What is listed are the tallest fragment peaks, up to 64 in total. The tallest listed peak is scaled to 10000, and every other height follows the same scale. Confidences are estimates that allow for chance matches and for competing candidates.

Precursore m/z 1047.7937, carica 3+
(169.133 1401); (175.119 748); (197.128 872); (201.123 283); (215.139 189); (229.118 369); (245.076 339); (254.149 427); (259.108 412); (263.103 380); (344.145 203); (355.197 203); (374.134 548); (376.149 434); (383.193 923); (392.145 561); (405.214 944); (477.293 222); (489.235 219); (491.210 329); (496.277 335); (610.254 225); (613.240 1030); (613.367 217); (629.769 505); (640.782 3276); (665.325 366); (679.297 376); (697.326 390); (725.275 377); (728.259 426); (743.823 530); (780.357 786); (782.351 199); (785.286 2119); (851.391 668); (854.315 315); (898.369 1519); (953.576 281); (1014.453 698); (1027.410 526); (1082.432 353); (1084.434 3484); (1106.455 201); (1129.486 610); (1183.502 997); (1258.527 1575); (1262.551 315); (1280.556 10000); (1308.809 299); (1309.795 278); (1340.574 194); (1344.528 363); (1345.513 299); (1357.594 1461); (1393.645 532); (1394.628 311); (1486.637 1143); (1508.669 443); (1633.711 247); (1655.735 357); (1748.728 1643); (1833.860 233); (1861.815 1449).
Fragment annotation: internal PV-CO (169.133); y1+ (175.119); internal PV (197.128); internal EV-CO (201.123); internal EV (229.118); internal DE (245.076); internal PVG (254.149); internal FD (263.103); internal DEV (344.145); internal EFD-H2O (374.134); internal PYD (376.149); internal PVGE (383.193); internal EFD (392.145); b3+ (405.214); internal VEFD (491.210); internal PVGEI (496.277); internal PYDAY (610.254); y4+ (613.240); b10++ (629.769); y11++ (640.782); b5+ (665.325); b11++ (679.297); y12++ (697.326); internal PYDAYD (725.275); y5+ (728.259); b12++ (743.823); b6+ (780.357); y6+ (785.286); b7+ (851.391); y7+ (898.369); b8+ (1014.453); y8+ (1027.410); y9+ (1084.434); b9+ (1129.486); y10+ (1183.502); b10+ (1258.527); y11-H2O+ (1262.551); y11+ (1280.556); b11-NH3+ (1340.574); b11+ (1357.594); y12+ (1393.645); b12+ (1486.637); y13+ (1508.669); b13+ (1633.711); y14+ (1655.735); b14+ (1748.728); b15+ (1861.815)
Likeliest peptide: KFEPYDAYDEVEFDIPVGEIGDC[Carbamidomethyl]YDR (0.99)
Molecular formula: C141H197N31O49S
Theoretical neutral mass: 3140.3597 Da
Matched intensity: 91%
Backbone bonds with an ion: 20 of 25
Protein's organism: Aquifex aeolicus
Precursor neutral mass: 3140.359 Da
Stretches of unproven order: K1-E3, P4-Y5, C23-D25

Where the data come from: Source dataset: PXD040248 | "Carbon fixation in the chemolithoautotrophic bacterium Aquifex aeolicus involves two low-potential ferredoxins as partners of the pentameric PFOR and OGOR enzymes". The sample originates from Aquifex aeolicus. Sample details: strain: VF5; material: cells; medium: SME mineral medium with thiosulfate under H2/CO2; time: late exponential phase; extract: total protein extract (5% SDS), S-Trap digestion. Enzyme used for proteolysis: trypsin. The spectra come from Q Exactive, and fragmentation was by HCD.